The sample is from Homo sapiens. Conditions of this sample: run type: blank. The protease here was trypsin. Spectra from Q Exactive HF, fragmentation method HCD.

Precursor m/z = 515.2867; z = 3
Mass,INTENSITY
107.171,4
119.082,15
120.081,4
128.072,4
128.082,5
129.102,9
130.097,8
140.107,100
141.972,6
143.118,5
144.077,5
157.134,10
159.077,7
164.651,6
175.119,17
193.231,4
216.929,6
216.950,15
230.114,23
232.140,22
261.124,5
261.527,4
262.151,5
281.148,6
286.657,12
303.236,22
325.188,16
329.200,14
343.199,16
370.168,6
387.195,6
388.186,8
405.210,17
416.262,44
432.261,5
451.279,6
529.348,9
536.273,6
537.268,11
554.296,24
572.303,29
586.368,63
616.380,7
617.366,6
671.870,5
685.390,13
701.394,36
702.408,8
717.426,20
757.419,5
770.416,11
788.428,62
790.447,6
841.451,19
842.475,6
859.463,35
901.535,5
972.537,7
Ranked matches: {"TQGTK[Propionyl]IASDGLK[Propionyl]GR": "90%"}
Error: +1.1 ppm; Cleavages seen: 11 of 13; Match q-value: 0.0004; Species: Homo sapiens; Precursor neutral mass: 1542.838 Da
Fragment ions: 586.368 -> y5, 788.428 -> y7, 416.262 -> y3, 701.394 -> y6, 859.463 -> y8, 572.303 -> b5, 554.296 -> b5-18, 230.114 -> b2, 232.140 -> y2, 841.451 -> y8-18, 175.119 -> y1, 343.199 -> b6^2+, 685.390 -> b6, 286.657 -> b5^2+, 770.416 -> y7-18, 529.348 -> y4, 388.186 -> b4, 972.537 -> y9, 159.077 -> internal GT, 370.168 -> b4-18